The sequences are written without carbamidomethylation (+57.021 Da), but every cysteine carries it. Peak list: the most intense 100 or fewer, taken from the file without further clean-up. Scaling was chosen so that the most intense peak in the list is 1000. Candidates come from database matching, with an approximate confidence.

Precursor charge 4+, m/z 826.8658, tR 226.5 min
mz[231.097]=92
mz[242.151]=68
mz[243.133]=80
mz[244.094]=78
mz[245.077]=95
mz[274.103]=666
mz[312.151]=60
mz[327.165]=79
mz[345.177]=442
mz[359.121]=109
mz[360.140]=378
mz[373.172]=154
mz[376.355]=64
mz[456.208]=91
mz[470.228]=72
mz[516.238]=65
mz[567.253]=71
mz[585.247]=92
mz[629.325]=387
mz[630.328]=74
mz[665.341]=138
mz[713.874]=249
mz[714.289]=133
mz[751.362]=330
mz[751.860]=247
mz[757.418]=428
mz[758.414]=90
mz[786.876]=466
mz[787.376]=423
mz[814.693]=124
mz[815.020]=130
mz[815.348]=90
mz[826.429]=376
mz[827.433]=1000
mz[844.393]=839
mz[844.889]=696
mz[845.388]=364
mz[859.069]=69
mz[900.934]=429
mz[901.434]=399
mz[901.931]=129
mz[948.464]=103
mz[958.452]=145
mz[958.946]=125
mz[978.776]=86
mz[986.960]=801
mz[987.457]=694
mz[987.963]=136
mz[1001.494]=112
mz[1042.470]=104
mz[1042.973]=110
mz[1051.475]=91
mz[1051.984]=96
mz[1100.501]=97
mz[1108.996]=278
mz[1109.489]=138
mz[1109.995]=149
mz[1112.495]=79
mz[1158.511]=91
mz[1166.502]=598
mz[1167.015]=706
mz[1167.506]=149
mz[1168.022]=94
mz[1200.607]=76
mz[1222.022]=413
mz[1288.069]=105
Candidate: SEGVTEELQDDEGDIDAGDEAKEDKPRDEL [very strong, 99%]
Elemental formula: C133H210N36O62; Cleavages seen: 16 of 29; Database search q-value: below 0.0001; Residues the ladder does not order: S1-G3, T5-Q9, G18-D19, A21-K22, E23-D24, P26-L30
Peak assignments: y5 (629.325), y6 (757.418), y8 (1001.494), y10 (1200.607), y11++ (665.341), y13++ (751.362), y14++ (786.876), y15++ (844.393), y16++ (900.934), y17++ (958.452), y18++ (986.960), y19++ (1051.475), y20++ (1108.996), y21++ (1166.502), b3 (274.103), b4 (373.172), y2-H2O (243.133), y19-H2O++ (1042.470), y20-NH3++ (1100.501), y22-NH3++ (1222.022), b5-H2O (456.208), b6-H2O (585.247), b7-H2O (714.289), a4 (345.177), internal TE (231.097), internal LQ (242.151), internal QD (244.094), internal DE (245.077), internal QDD (359.121), internal TEE (360.140), internal EDKP (470.228), y5 isotope (630.328), y13++ isotope (751.860), y14++ isotope (787.376), y15++ isotope (844.889), y15++ 2nd isotope (845.388), y16++ isotope (901.434), y16++ 2nd isotope (901.931), y17++ isotope (958.946), y18++ isotope (987.457), y18++ 2nd isotope (987.963), y19-H2O++ isotope (1042.973), y19++ isotope (1051.984), y20++ isotope (1109.489), y20++ 2nd isotope (1109.995)

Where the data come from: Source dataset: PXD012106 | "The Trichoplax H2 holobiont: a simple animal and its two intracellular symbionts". The sample comes from Trichoplax sp. H2. The sample: material: whole animals. Enzyme: trypsin. For these measurements the instrument was Q Exactive and fragmentation was done by HCD.